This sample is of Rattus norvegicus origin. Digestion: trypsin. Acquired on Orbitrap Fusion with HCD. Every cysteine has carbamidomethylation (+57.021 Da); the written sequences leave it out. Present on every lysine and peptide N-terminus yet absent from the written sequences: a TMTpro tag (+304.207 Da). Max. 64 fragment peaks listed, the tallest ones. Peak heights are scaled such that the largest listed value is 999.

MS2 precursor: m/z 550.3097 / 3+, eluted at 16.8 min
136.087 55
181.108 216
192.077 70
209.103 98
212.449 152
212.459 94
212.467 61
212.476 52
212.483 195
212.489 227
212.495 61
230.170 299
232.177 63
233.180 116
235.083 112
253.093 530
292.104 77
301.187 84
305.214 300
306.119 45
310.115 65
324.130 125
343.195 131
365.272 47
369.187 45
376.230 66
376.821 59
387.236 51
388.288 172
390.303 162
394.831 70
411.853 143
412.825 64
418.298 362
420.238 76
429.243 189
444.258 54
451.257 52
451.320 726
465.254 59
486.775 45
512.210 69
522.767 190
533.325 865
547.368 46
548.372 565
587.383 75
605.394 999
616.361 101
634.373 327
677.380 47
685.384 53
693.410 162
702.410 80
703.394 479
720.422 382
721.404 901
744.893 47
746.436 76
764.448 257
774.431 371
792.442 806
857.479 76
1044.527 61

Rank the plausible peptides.
LDTSAHDGPK (confidence 99%)

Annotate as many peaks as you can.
[(181.108, "int AH-CO"), (209.103, "int AH"), (253.093, "int HD"), (305.214, "intact tag"), (310.115, "int HDG"), (324.130, "int AHD"), (390.303, "a1"), (418.298, "b1"), (420.238, "y5-H2O++"), (429.243, "y5++"), (451.320, "y1"), (465.254, "b6++"), (522.767, "b7++"), (533.325, "b2"), (548.372, "y2"), (587.383, "y3-H2O"), (605.394, "y3"), (616.361, "b3-H2O"), (634.373, "b3"), (693.410, "a4"), (702.410, "y4-H2O"), (703.394, "b4-H2O"), (720.422, "y4"), (721.404, "b4"), (764.448, "a5"), (774.431, "b5-H2O"), (792.442, "b5"), (857.479, "y5"), (1044.527, "b7")]

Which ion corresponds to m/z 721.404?
m/z 721.404 corresponds to b4, i.e. the first 4 residues (LDTS), charge 1+.

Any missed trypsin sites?
It has none.

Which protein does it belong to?
WD repeat domain 47 (Wdr47, G3V9M3), residues 648 to 657.

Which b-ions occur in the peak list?
b1, b2, b3, b4, b5, b6 and b7.